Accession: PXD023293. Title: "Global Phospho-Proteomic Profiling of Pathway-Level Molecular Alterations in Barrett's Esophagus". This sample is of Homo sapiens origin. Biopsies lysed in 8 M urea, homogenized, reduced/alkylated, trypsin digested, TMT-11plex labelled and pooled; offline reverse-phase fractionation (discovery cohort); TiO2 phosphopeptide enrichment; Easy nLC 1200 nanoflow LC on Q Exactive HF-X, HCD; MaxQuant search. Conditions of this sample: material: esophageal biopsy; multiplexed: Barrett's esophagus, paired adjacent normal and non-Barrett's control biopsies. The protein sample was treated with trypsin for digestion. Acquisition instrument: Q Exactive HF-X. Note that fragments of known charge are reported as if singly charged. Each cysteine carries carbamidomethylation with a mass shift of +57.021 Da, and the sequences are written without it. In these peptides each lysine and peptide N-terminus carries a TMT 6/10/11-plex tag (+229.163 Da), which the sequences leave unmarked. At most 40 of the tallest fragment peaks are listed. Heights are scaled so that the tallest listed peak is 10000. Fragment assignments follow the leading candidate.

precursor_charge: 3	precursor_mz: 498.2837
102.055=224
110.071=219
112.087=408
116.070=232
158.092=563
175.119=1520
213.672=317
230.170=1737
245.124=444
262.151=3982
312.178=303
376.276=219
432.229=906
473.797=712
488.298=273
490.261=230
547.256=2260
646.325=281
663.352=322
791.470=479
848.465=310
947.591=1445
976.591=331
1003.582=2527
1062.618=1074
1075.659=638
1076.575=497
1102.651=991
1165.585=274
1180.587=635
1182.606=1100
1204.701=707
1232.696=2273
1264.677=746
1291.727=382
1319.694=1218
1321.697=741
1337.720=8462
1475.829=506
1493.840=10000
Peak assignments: 175.119 -> y1 +R, 262.151 -> y2 +S, 490.261 -> y4 +VE, 473.797 -> y6++ +VK, 432.229 -> b2 +SD, 547.256 -> b3 +D, 646.325 -> b4 +V, 1003.582 -> b5 +K, 1102.651 -> b6 +V, 158.092 -> y1-NH3, 245.124 -> y2-NH3, 102.055 -> E immonium, 112.087 -> R-NH3 immonium, 230.170 -> cleaved tag
Leading candidate: SDDVKVESR
Match probability: 99%
Modified residues: only the fixed ones
Chemical formula: C57[13C]8H111N15[15N]2O22
Calculated monoisotopic mass: 1491.8299 Da
Bonds covered: 7 of 8
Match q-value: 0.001
From protein: Collagen alpha-3(VI) chain (COL6A3, P12111)
Cleavage: one end was not made by the enzyme
Order taken from the database: S1-D2